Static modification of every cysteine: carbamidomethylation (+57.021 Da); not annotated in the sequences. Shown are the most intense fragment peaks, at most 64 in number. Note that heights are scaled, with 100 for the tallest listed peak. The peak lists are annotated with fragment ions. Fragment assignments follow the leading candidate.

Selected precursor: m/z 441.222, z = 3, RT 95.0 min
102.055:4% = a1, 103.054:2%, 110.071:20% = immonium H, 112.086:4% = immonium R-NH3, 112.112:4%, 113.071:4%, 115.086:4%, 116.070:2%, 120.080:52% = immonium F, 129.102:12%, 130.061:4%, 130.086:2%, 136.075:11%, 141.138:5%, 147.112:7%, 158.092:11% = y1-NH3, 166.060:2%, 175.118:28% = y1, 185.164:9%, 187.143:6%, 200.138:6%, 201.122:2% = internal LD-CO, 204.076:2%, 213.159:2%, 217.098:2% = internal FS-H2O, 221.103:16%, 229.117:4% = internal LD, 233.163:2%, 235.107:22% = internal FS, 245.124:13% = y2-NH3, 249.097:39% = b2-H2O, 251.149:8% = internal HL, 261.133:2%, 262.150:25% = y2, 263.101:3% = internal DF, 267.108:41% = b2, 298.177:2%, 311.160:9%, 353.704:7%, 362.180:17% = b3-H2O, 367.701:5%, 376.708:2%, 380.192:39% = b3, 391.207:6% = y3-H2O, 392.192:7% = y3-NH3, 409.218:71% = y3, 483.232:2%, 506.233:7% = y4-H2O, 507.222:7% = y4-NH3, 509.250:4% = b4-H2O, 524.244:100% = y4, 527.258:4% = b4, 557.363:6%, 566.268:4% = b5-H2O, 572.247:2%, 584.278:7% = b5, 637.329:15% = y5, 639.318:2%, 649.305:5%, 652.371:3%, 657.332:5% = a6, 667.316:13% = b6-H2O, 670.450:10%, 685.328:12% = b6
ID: EHLFGTLDFSR
Chance of being right: 99%
Modified residues: none | Molecular formula: C60H88N16O18 | Monoisotopic mass: 1320.6463 Da | Intensity explained: 78% | Backbone bonds with an ion: 9 of 10 | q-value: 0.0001 | Species: Mytilus edulis | Neutral mass: 1320.644 Da

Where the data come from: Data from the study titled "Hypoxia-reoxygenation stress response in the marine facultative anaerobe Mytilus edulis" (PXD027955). The origin of the sample is Mytilus edulis. Conditions of this sample: material: digestive gland mitochondria; extract: phosphoprotein enrichment; treatment: normoxic control. Protease used: trypsin. For these measurements the instrument was Q Exactive.